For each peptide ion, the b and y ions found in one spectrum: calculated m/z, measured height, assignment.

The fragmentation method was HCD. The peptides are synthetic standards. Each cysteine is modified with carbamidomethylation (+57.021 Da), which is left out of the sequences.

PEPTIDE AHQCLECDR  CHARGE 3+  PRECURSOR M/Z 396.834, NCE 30
175.119 | 79 [y1]
209.103 | 41 [b2]
249.100 | 6 [b4++]
290.146 | 24 [y2]
337.162 | 51 [b3]
450.177 | 100 [y3]
450.179 | 100 [b7++]
497.193 | 76 [b4]
579.219 | 91 [y4]
610.277 | 8 [b5]

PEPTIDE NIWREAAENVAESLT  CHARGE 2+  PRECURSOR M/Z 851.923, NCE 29
120.066 | 4 [y1]
228.134 | 20 [b2]
233.150 | 16 [y2]
320.182 | 6 [y3]
421.219 | 2 [b7++]
449.224 | 5 [y4]
485.741 | 14 [b8++]
520.261 | 9 [y5]
542.762 | 100 [b9++]
570.315 | 10 [b4]
592.296 | 98 [b10++]
627.815 | 28 [b11++]
692.336 | 9 [b12++]
699.357 | 7 [b5]
735.852 | 7 [b13++]
770.394 | 24 [b6]
792.394 | 1 [b14++]
841.432 | 24 [b7]
970.474 | 41 [b8]
1084.517 | 55 [b9]
1183.585 | 51 [b10]
1254.623 | 32 [b11]
1289.633 | 2 [y12]
1383.665 | 32 [b12]
1470.697 | 14 [b13]
1475.713 | 4 [y13]

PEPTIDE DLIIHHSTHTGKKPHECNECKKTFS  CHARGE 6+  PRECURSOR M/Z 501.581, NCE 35
106.050 | 100 [y1]
229.118 | 54 [b2]
253.118 | 17 [y2]
305.682 | 2 [y5++]
342.202 | 7 [b3]
354.166 | 2 [y3]
365.206 | 4 [b6++]
385.697 | 31 [y6++]
459.246 | 2 [b8++]
482.261 | 16 [y4]
507.240 | 45 [y8++]
512.891 | 11 [y12+++]
555.589 | 3 [y13+++]
587.255 | 4 [y9++]
606.810 | 4 [b11++]
610.356 | 6 [y5]
617.294 | 14 [y15+++]
650.977 | 24 [y16+++]
651.776 | 9 [y10++]
696.663 | 5 [y17+++]
720.306 | 4 [y11++]
759.356 | 8 [y19+++]
768.832 | 13 [y12++]
770.387 | 12 [y6]
799.039 | 4 [b20+++]
805.043 | 14 [y20+++]
832.880 | 4 [y13++]
925.438 | 3 [y15++]

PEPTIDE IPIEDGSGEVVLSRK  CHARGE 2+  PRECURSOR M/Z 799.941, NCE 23
147.113 | 10 [y1]
211.144 | 6 [b2]
324.228 | 5 [b3]
390.246 | 6 [y3]
453.271 | 7 [b4]
503.330 | 8 [y4]
568.298 | 17 [b5]
602.398 | 4 [y5]
638.331 | 8 [y12++]
694.873 | 17 [y13++]
701.467 | 5 [y6]
712.351 | 6 [b7]
726.888 | 7 [b14++]
743.399 | 100 [y14++]
887.531 | 5 [y8]
997.484 | 3 [b10]
1031.584 | 17 [y10]
1146.611 | 10 [y11]
1209.636 | 3 [b12]
1275.654 | 9 [y12]
1388.738 | 3 [y13]

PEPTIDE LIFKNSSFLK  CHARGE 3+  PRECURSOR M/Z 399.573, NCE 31
147.113 | 38 [y1]
227.175 | 14 [b2]
260.197 | 17 [y2]
407.265 | 11 [y3]
412.237 | 34 [y7++]
485.771 | 61 [y8++]
494.297 | 10 [y4]
542.313 | 14 [y9++]
581.329 | 19 [y5]
695.372 | 100 [y6]
823.467 | 33 [y7]
970.536 | 9 [y8]

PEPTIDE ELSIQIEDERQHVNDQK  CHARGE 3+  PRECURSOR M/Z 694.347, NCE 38
147.113 | 32 [y1]
243.134 | 69 [b2]
275.171 | 91 [y2]
330.166 | 27 [b3]
390.198 | 38 [y3]
504.241 | 100 [y4]
512.768 | 8 [y8++]
571.309 | 2 [b5]
577.289 | 42 [y9++]
603.310 | 35 [y5]
634.803 | 18 [y10++]
699.324 | 32 [y11++]
739.865 | 5 [b12++]
740.369 | 22 [y6]
755.866 | 55 [y12++]
819.895 | 32 [y13++]
868.427 | 9 [y7]
876.437 | 11 [y14++]
919.953 | 34 [y15++]
1024.528 | 12 [y8]
1153.571 | 19 [y9]
1268.598 | 11 [y10]
1397.640 | 15 [y11]

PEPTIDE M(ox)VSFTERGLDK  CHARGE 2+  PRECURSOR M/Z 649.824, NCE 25
147.113 | 40 [y1]
247.111 | 43 [b2]
262.140 | 19 [y2]
334.143 | 21 [b3]
432.245 | 10 [y4]
483.256 | 6 [y8++]
526.772 | 28 [y9++]
576.306 | 8 [y10++]
576.771 | 11 [b10++]
588.346 | 20 [y5]
717.389 | 8 [y6]
818.437 | 19 [y7]
924.424 | 7 [b8]
965.505 | 33 [y8]
1037.508 | 21 [b9]
1052.537 | 100 [y9]
1151.605 | 8 [y10]
1152.535 | 31 [b10]

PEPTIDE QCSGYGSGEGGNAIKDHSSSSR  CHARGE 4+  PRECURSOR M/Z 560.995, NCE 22
175.119 | 1 [y1]
289.096 | 5 [b2]
420.209 | 2 [y12+++]
439.216 | 11 [y13+++]
482.231 | 5 [y14+++]
501.238 | 16 [y15+++]
508.760 | 4 [y9++]
530.249 | 10 [y16+++]
544.278 | 3 [y10++]
549.256 | 100 [y17+++]
596.213 | 3 [b5]
601.300 | 3 [y11++]
603.610 | 17 [y18+++]
622.617 | 23 [y19+++]
629.810 | 6 [y12++]
651.628 | 52 [y20+++]
653.235 | 3 [b6]
658.321 | 27 [y13++]
704.971 | 4 [y21+++]
722.842 | 6 [y14++]
740.267 | 2 [b7]
751.353 | 7 [y15++]
797.288 | 2 [b8]

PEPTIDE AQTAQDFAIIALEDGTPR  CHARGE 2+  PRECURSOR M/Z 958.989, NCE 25
175.119 | 2 [y1]
200.103 | 25 [b2]
272.172 | 26 [y2]
301.151 | 26 [b3]
372.188 | 12 [b4]
373.219 | 5 [y3]
430.241 | 17 [y4]
500.246 | 11 [b5]
545.268 | 18 [y5]
615.273 | 12 [b6]
674.310 | 32 [y6]
762.342 | 12 [b7]
773.399 | 3 [y14++]
787.394 | 40 [y7]
808.918 | 1 [y15++]
833.379 | 20 [b8]
858.432 | 90 [y8]
859.441 | 22 [y16++]
923.471 | 2 [y17++]
946.463 | 28 [b9]
971.516 | 100 [y9]
1059.547 | 15 [b10]
1084.600 | 54 [y10]
1130.584 | 9 [b11]
1155.637 | 51 [y11]
1243.668 | 5 [b12]
1302.705 | 31 [y12]
1372.711 | 2 [b13]
1417.732 | 38 [y13]
1487.738 | 1 [b14]
1544.759 | 1 [b15]
1545.791 | 32 [y14]
1616.828 | 15 [y15]
1645.807 | 2 [b16]
1717.875 | 14 [y16]